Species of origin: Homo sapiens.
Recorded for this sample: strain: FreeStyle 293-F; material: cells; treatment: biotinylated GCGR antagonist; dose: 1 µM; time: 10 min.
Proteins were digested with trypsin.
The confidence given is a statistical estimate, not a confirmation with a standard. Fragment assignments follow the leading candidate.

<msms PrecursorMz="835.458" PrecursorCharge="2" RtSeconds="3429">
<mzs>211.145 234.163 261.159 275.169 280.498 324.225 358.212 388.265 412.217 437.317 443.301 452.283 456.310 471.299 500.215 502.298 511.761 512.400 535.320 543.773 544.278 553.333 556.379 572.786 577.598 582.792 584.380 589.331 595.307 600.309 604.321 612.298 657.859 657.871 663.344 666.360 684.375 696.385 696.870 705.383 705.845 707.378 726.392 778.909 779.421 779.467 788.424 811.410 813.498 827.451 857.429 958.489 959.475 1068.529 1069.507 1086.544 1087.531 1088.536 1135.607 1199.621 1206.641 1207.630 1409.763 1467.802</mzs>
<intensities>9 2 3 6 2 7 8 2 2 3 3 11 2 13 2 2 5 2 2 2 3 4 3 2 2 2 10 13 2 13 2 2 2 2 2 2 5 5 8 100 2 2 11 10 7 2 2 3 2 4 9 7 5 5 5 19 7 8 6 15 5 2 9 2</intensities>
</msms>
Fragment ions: y(3) +AGK (275.17), y(5) +NL (502.30), y(6) +S (589.33), y(7) +H (726.39), y(8) +M (857.43), y(9) +T (958.49), y(10) +Q (1086.54), y(10)++ (543.77), y(11) +I (1199.62), y(11)++ (600.31), y(13) +PL (1409.76), y(13)++ (705.38), y(14)++ +F (778.91), b(2) +LF (261.16), b(3) +P (358.21), b(4) +L (471.30), b(5) +I (584.38), b(7) +QT (813.50), y(10)-H2O (1068.53), y(10)-NH3 (1069.51), y(13)-H2O++ (696.39), y(13)-NH3++ (696.87), a(4) (443.30), int(PL) (211.15), int(PLIQT) (553.33), int(PLIQTM) (684.38)
Best match: LFPLIQTMHSNLAGK [99%]
Modified residues: none
Calculated mass: 1668.9021 Da
Explained intensity: 70%
Cleavages seen: 11 of 14
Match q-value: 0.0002
Species: Homo sapiens
Precursor neutral mass: 1668.901 Da
Order not fixed by the main ion series: N11-L12, A13-K15